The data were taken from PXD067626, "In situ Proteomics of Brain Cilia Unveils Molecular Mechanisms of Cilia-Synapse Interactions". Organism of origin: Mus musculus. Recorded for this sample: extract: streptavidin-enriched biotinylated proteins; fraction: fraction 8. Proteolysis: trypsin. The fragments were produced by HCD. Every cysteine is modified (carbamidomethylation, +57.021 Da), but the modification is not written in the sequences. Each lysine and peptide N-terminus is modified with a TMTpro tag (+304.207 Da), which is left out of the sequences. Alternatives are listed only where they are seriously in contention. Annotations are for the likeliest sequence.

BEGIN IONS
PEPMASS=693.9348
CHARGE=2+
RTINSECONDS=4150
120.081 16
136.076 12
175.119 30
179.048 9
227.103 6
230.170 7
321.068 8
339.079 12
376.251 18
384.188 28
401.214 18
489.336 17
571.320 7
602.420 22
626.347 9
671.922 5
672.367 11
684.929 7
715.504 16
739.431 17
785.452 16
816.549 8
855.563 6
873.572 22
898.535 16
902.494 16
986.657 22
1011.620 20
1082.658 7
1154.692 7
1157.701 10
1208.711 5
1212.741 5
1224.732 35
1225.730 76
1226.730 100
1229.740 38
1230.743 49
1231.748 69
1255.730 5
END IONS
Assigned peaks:
mz,ion
175.119,y1
376.251,b1
384.188,y3-NH3
401.214,y3
489.336,b2
571.320,y5
602.420,b3
672.367,y6
684.929,p-H2O++
715.504,b4
785.452,y7
816.549,b5
855.563,b6-H2O
873.572,b6
898.535,y8
986.657,b7
1011.620,y9
1212.741,b9
Best candidate: ALLITGIPER [99%]
Mods: only the fixed ones; Error: -1.2 ppm; Matched intensity: 36%; Bonds covered: 8 of 9; Protein match: PNMA family member 8B (Pnma8b, G3X9N3); Position in protein: 20-29; Organism: Mus musculus; Precursor neutral mass: 1385.855 Da